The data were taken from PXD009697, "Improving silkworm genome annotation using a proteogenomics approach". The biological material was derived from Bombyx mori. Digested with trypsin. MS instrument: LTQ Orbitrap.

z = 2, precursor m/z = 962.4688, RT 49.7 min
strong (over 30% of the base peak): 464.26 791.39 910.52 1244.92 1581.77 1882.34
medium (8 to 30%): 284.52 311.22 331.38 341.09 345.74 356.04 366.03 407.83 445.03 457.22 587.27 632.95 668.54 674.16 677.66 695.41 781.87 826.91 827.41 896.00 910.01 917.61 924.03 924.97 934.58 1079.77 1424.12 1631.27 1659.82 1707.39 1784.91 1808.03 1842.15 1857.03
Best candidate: not identified